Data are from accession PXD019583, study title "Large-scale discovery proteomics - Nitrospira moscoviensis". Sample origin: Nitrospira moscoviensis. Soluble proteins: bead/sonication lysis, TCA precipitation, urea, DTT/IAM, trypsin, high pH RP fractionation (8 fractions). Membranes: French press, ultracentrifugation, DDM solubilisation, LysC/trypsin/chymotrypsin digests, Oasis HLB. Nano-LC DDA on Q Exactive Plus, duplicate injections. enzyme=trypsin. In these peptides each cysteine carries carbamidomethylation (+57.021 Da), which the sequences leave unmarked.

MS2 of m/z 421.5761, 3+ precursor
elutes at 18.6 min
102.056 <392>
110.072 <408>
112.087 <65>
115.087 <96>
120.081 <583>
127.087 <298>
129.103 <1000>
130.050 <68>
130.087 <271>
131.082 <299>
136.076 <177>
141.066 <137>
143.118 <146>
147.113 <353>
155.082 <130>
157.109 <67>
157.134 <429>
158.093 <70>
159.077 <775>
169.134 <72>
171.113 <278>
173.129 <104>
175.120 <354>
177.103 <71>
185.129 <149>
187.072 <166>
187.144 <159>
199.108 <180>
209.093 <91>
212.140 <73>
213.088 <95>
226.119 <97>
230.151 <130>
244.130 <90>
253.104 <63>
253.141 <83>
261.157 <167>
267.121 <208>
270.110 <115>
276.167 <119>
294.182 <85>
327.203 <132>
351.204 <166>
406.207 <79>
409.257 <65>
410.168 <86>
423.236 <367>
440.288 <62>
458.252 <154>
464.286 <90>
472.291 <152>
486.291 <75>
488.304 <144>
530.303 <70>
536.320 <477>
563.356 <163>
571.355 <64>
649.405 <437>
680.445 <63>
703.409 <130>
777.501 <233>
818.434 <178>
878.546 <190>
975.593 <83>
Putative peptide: TGEPTKLLFTR
ID confidence: near certain
Runners-up: -
Mods: none; Chemical formula: C57H95N15O17; Backbone bonds with an ion: 9 of 10; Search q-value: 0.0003; Organism: Nitrospira moscoviensis; Precursor neutral mass: 1261.706 Da; Order not shown by the fragments: T1-G2
Fragment annotation: 159.077 b2, 120.081 immonium F, 536.320 y4, 649.405 y5, 102.056 immonium E, 423.236 y3, 175.120 y1, 131.082 a2, 777.501 y6, 878.546 y7, 488.304 y8^2, 141.066 b2-H2O, 327.203 internal PTK, 276.167 y2, 270.110 b3-H2O, 975.593 y8, 406.207 y3-NH3, 158.093 y1-NH3, 157.109 y1-H2O, 112.087 immonium R-NH3, 440.288 internal PTKL